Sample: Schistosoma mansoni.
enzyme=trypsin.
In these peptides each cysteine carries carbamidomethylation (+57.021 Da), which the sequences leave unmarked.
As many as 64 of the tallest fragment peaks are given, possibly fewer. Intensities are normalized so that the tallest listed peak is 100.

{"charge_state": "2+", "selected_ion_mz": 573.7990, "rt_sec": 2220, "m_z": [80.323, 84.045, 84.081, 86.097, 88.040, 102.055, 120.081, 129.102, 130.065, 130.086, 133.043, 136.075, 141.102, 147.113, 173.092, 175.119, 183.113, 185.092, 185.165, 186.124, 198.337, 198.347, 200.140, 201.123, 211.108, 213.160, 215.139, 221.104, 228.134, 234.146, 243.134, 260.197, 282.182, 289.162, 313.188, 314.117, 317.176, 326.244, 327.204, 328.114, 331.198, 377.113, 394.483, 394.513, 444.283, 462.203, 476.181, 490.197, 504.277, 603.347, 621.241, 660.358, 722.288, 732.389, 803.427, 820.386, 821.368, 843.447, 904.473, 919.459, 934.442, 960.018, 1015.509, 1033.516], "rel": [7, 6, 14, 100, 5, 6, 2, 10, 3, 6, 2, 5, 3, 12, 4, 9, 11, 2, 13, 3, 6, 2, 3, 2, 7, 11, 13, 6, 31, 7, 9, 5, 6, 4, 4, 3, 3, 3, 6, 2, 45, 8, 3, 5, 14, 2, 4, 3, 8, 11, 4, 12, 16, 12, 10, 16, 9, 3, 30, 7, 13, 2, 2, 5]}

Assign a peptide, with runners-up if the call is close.
LNVCTDIPSK (high, 90%)

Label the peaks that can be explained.
K-NH3 immonium	84.081
L/I immonium	86.097
D immonium	88.040
y1-H2O	129.102
y1-NH3	130.086
C(cam) immonium	133.043
y1	147.113
int. PS	185.092
a2	200.140
b2-NH3	211.108
b2	228.134
y2	234.146
y3-H2O	313.188
b3	327.204
y3	331.198
int. CTD	377.113
y4	444.283
int. VCTD	476.181
int. CTDI	490.197
y6	660.358
y7	820.386
y8	919.459

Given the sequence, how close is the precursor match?
Error in ppm: +7.3 (calculated m/z 573.7948).

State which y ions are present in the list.
y1, y2, y3, y4, y6, y7 and y8.

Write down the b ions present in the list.
b2 and b3.